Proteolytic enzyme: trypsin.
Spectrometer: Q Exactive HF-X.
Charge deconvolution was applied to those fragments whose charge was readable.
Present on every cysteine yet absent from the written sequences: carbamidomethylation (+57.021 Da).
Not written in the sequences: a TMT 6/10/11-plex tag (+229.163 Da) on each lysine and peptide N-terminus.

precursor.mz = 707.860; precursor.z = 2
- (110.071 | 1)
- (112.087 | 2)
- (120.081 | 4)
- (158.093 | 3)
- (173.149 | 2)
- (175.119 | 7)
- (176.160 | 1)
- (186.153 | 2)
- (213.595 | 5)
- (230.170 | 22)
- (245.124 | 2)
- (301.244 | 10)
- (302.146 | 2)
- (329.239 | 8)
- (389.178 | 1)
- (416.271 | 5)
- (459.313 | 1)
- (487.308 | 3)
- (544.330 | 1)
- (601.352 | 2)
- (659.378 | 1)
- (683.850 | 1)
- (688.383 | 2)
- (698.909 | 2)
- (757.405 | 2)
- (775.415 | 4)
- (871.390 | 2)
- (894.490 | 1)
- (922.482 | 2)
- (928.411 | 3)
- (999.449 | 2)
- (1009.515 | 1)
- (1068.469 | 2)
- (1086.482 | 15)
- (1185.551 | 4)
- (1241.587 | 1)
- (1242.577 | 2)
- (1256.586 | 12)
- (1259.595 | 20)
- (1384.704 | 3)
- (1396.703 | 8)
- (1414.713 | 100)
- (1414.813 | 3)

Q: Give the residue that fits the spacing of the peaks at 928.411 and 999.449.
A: The distance between the peaks is 71.038, which fits the residue mass of alanine (A), 71.037.

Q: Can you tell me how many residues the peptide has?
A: It has 13 residues.

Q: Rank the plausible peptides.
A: VSAGGSSFSSGSR - 0.99

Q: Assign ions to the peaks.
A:
parent: 1414.713
cleaved tag: 230.170
y12: 1086.482
a1: 301.244
b1: 329.239
y1: 175.119
b2: 416.271
b7: 775.415
immonium F: 120.081
y10: 928.411
y1-NH3: 158.093
b3: 487.308
y11: 999.449
b6: 688.383
b8: 922.482
y3-NH3: 302.146
y2-NH3: 245.124
b7-H2O: 757.405
b5: 601.352
y12-H2O: 1068.469
immonium R-NH3: 112.087
y9: 871.390
y4-NH3: 389.178
a8: 894.490
b4: 544.330
b9: 1009.515
a3: 459.313

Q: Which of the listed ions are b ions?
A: b1, b2, b3, b4, b5, b6, b7, b8 and b9.